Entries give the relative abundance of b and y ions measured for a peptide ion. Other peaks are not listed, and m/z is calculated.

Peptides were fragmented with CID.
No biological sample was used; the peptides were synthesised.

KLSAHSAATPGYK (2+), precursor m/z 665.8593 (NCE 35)
- 242.186	4 (b2)
- 310.176	8 (y2)
- 318.671	15 (y6^2)
- 329.218	4 (b3)
- 348.195	1 (b7^2)
- 354.190	2 (y7^2)
- 367.198	7 (y3)
- 383.714	4 (b8^2)
- 397.706	1 (y8^2)
- 400.255	11 (b4)
- 464.250	100 (y4)
- 466.235	16 (y9^2)
- 511.275	13 (b11^2)
- 537.314	28 (b5)
- 545.270	43 (y11^2)
- 565.298	20 (y5)
- 592.807	27 (b12^2)
- 601.812	69 (y12^2)
- 624.346	16 (b6)
- 636.335	33 (y6)
- 695.383	10 (b7)
- 707.372	21 (y7)
- 766.421	18 (b8)
- 794.404	55 (y8)
- 867.468	73 (b9)
- 931.463	42 (y9)
- 964.521	1 (b10)
- 1002.500	15 (y10)
- 1021.543	10 (b11)
- 1089.532	38 (y11)
- 1184.606	15 (b12)
- 1202.616	14 (y12)

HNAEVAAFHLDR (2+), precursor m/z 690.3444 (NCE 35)
- 252.109	1 (b2)
- 290.146	1 (y2)
- 323.146	2 (b3)
- 347.169	1 (b7^2)
- 403.230	5 (y3)
- 464.754	2 (y8^2)
- 489.233	2 (b9^2)
- 540.289	1 (y4)
- 551.257	52 (b5)
- 564.793	42 (y10^2)
- 603.289	17 (b11^2)
- 621.815	4 (y11^2)
- 758.394	1 (y6)
- 829.432	35 (y7)
- 840.400	1 (b8)
- 928.500	1 (y8)
- 977.459	1 (b9)
- 1090.543	1 (b10)
- 1128.580	100 (y10)
- 1205.570	21 (b11)

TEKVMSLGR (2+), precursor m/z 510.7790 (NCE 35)
- 175.119	2 (y1)
- 231.098	8 (b2)
- 232.140	4 (y2)
- 295.154	1 (b5^2)
- 345.224	5 (y3)
- 359.193	14 (b3)
- 395.212	1 (b7^2)
- 395.734	100 (y7^2)
- 423.723	1 (b8^2)
- 432.257	25 (y4)
- 458.261	41 (b4)
- 460.255	6 (y8^2)
- 563.297	98 (y5)
- 589.301	10 (b5)
- 662.365	85 (y6)
- 676.333	2 (b6)
- 789.417	2 (b7)
- 790.460	30 (y7)
- 846.439	2 (b8)
- 919.503	1 (y8)

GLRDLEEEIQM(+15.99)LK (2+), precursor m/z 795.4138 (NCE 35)
- 260.197	9 (y2)
- 327.214	9 (b3)
- 389.212	7 (y6^2)
- 407.209	24 (b7^2)
- 407.232	24 (y3)
- 442.241	23 (b4)
- 471.730	16 (b8^2)
- 518.255	14 (y8^2)
- 528.272	8 (b9^2)
- 535.291	16 (y4)
- 555.325	12 (b5)
- 574.797	1 (y9^2)
- 592.301	15 (b10^2)
- 648.375	34 (y5)
- 665.819	33 (b11^2)
- 684.367	56 (b6)
- 710.361	9 (y11^2)
- 722.361	8 (b12^2)
- 766.903	18 (y12^2)
- 777.417	68 (y6)
- 813.410	44 (b7)
- 906.460	29 (y7)
- 942.453	100 (b8)
- 1035.503	9 (y8)
- 1055.537	83 (b9)
- 1148.587	20 (y9)
- 1183.595	82 (b10)
- 1263.614	15 (y10)
- 1330.631	34 (b11)
- 1419.715	1 (y11)
- 1443.715	37 (b12)
- 1532.799	1 (y12)

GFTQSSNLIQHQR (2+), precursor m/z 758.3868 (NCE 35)
- 303.178	17 (y2)
- 306.145	4 (b3)
- 397.735	1 (y6^2)
- 434.203	1 (b4)
- 440.236	53 (y3)
- 498.273	3 (y8^2)
- 521.235	4 (b5)
- 541.789	8 (y9^2)
- 568.295	100 (y4)
- 605.818	14 (y10^2)
- 607.302	4 (b11^2)
- 608.267	3 (b6)
- 656.342	58 (y11^2)
- 671.331	17 (b12^2)
- 681.379	59 (y5)
- 722.310	6 (b7)
- 729.876	6 (y12^2)
- 794.463	25 (y6)
- 835.394	13 (b8)
- 908.506	30 (y7)
- 948.479	13 (b9)
- 995.538	42 (y8)
- 1076.537	9 (b10)
- 1082.570	54 (y9)
- 1210.629	12 (y10)
- 1213.596	24 (b11)
- 1311.676	3 (y11)
- 1341.655	15 (b12)